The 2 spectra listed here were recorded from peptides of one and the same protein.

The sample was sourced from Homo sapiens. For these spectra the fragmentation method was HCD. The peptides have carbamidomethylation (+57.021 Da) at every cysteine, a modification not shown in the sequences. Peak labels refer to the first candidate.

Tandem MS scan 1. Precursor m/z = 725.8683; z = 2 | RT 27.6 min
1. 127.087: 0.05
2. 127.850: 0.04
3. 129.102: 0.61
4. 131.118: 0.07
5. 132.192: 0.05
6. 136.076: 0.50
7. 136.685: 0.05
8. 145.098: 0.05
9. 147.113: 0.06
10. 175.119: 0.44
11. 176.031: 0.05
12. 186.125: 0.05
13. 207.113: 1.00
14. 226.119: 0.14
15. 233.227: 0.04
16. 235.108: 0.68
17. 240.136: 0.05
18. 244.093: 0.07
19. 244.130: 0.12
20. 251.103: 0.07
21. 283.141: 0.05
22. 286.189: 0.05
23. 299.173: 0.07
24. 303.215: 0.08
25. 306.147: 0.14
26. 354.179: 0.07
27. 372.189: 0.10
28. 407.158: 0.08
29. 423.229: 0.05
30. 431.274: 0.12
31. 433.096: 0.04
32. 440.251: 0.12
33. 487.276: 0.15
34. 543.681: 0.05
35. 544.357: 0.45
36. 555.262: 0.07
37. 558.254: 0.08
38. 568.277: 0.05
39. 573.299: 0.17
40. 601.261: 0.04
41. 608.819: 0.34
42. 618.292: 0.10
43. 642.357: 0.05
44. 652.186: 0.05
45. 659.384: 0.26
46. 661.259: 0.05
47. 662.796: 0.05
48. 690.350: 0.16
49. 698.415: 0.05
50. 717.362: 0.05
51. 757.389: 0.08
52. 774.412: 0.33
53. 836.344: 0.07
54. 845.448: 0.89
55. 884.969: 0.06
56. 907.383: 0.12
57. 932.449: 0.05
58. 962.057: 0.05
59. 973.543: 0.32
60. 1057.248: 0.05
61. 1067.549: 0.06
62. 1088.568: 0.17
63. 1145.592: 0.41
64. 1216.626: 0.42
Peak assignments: 136.076 -> immonium Y; 175.119 -> y1+; 207.113 -> a2+; 235.108 -> b2+; 244.093 -> int(AGD); 244.130 -> int(DK); 286.189 -> y2-NH3+; 303.215 -> y2+; 306.147 -> b3+; 372.189 -> int(AGDK); 407.158 -> int(YAGD); 423.229 -> y7++; 431.274 -> y3+; 487.276 -> y8++; 544.357 -> y4+; 573.299 -> y10++; 608.819 -> y11++; 642.357 -> y5-NH3+; 659.384 -> y5+; 690.350 -> y12++; 717.362 -> precursor-NH3++; 757.389 -> y6-NH3+; 774.412 -> y6+; 845.448 -> y7+; 907.383 -> b9+; 973.543 -> y8+; 1088.568 -> y9+; 1145.592 -> y10+; 1216.626 -> y11+
Possible peptides:
- AYAGDKADDIQKR - 0.99

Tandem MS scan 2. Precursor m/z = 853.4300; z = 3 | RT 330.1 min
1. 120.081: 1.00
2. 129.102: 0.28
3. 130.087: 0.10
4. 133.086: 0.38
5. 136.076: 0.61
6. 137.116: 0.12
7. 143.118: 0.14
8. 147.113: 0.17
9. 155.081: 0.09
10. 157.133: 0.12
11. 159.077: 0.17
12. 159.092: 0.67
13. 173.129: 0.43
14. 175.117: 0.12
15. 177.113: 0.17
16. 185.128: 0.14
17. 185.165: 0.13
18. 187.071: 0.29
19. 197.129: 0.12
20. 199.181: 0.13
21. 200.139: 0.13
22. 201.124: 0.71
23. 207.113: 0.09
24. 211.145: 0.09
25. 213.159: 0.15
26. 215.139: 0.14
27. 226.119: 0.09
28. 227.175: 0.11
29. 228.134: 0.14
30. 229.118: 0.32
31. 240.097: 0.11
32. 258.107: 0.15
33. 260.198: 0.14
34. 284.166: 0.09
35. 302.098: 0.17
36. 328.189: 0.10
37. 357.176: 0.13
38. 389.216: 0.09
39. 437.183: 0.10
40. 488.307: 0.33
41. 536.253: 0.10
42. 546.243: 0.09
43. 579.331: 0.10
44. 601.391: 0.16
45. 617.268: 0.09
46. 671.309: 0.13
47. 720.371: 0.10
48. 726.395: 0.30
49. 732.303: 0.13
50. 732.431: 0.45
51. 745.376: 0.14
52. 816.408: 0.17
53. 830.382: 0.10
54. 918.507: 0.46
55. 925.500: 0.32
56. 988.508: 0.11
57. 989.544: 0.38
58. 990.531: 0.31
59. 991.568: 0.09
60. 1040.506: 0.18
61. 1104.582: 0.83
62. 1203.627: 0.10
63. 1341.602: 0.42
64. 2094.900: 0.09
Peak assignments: 120.081 -> immonium F; 129.102 -> y1-H2O+; 130.087 -> y1-NH3+; 147.113 -> y1+; 159.077 -> int(AD-CO); 159.092 -> immonium W; 173.129 -> a2+; 187.071 -> int(AD); 199.181 -> int(LL-CO); 201.124 -> b2+; 227.175 -> int(LL); 229.118 -> int(DI); 258.107 -> int(ADA); 260.198 -> y2+; 302.098 -> int(DAD); 488.307 -> y4+; 579.331 -> b5+; 601.391 -> y5+; 671.309 -> b12++; 726.395 -> b6+; 732.431 -> y6+; 918.507 -> y7+; 925.500 -> b8+; 989.544 -> y8+; 1040.506 -> b9+; 1104.582 -> y9+; 1341.602 -> b12+
Possible peptides:
- SLLHQFQADADDIDAWMLDILK - 0.99

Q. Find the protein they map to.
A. Spectrin beta chain, non-erythrocytic 1 (SPTBN1, Q01082).